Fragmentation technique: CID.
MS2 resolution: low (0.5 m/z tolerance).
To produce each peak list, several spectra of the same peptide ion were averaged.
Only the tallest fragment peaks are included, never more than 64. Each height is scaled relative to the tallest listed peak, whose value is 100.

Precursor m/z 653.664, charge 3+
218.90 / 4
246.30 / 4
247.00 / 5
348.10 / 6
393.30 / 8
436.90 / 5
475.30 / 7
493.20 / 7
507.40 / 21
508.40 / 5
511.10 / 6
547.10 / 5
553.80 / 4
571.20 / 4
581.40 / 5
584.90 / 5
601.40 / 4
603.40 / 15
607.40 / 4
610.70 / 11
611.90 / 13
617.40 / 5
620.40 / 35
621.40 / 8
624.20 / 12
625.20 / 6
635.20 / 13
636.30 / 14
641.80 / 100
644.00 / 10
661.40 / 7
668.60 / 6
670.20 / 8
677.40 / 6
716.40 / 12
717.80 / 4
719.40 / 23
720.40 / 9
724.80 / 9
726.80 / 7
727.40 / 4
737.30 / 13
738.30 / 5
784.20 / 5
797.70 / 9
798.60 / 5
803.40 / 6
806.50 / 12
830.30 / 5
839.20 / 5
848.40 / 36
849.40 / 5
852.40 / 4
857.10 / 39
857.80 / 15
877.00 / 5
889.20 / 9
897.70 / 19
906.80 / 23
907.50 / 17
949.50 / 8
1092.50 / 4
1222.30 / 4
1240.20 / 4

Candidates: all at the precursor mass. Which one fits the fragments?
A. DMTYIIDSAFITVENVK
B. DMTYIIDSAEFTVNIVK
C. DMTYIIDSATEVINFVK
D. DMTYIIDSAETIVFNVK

C, that is, DMTYIIDSATEVINFVK.

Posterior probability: 99%
Interpreted peaks: 247.00 [b2], 348.10 [b3], 393.30 [y3], 475.30 [y8^2+], 493.20 [b4-18], 507.40 [y4], 508.40 [y4 13C], 511.10 [b4], 611.90 [y11^2+ or b11-18^2+], 620.40 [y5], 621.40 [y5 13C], 624.20 [b5], 625.20 [b5 13C], 661.40 [b12-18^2+], 717.80 [b13-18^2+], 719.40 [y6], 720.40 [y6 13C], 724.80 [y13^2+], 726.80 [b13^2+], 737.30 [b6], 738.30 [b6 13C], 806.50 [y14^2+], 848.40 [y7], 849.40 [y7 13C], 852.40 [b7], 857.10 [y15^2+], 857.80 [b15^2+], 906.80 [b16^2+], 949.50 [y8]